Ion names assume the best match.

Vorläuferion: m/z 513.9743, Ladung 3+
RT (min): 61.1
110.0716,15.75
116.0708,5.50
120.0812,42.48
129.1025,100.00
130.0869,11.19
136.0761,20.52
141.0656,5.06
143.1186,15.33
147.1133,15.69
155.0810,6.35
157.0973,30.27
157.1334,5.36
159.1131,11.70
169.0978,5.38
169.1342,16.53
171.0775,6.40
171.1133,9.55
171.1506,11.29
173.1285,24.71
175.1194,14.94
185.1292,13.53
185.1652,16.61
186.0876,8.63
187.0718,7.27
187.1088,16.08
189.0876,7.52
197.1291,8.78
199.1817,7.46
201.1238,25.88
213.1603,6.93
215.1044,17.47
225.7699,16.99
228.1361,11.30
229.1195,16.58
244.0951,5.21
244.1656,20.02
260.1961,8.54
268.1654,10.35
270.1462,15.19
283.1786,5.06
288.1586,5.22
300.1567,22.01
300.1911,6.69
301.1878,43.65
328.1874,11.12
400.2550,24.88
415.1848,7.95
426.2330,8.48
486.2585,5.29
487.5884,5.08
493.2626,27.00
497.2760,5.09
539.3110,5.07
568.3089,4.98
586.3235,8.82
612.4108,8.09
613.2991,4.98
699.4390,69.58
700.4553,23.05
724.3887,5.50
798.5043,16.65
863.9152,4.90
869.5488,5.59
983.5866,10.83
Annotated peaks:
- 147.1133: y1 +K
- 244.1656: y2 +P
- 301.1878: y3 +G
- 400.2550: y4 +V
- 612.4108: y6 +VI
- 699.4390: y7 +S
- 798.5043: y8 +V
- 869.5488: y9 +A
- 983.5866: y10 +N
- 157.0973: b2 +GV
- 130.0869: y1-17
- 283.1786: y3-18
- 426.2330: b5-18
- 539.3110: b6-18
- 724.3887: b8-18
- 129.1025: a2
- 300.1911: SVI internal
Putative peptide: GVTSVINAVSVIVGPK
Probability: 0.99
Modifications: none | Calculated mass: 1538.9032 Da | Precursor mass error: -1.4 ppm | Intensity explained: 40% | Bonds covered: 10 of 15 | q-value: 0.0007

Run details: Protease: trypsin. Ion dissociation was performed by HCD.